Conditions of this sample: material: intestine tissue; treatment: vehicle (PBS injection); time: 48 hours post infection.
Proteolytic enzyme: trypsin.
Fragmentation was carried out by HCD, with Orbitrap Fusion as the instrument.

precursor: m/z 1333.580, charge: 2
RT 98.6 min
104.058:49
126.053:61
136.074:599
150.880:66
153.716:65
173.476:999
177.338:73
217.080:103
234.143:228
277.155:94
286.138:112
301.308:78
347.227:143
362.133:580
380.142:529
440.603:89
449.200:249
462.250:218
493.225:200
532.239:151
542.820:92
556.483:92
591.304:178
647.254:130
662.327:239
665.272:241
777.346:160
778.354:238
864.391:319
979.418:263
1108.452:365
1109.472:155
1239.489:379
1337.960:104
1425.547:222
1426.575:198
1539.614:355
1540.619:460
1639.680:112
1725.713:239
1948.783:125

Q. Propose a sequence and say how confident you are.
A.
- DTYLGDLYSVNWMEDSDAEDLSK | 0.99

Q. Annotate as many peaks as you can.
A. 234.143: y2; 347.227: y3; 462.250: y4; 662.327: y6; 777.346: y7; 864.391: y8; 979.418: y9; 1108.452: y10; 1239.489: y11; 1539.614: y13; 1725.713: y15; 217.080: b2; 380.142: b3; 493.225: b4; 665.272: b6; 778.354: b7; 362.133: b3-H2O; 532.239: b5-H2O; 647.254: b6-H2O; 277.155: internal YL; 286.138: internal LGD; 449.200: internal YLGD; 136.074: imm(Y); 1540.619: y13 isotope

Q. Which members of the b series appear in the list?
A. b2, b3, b4, b6 and b7.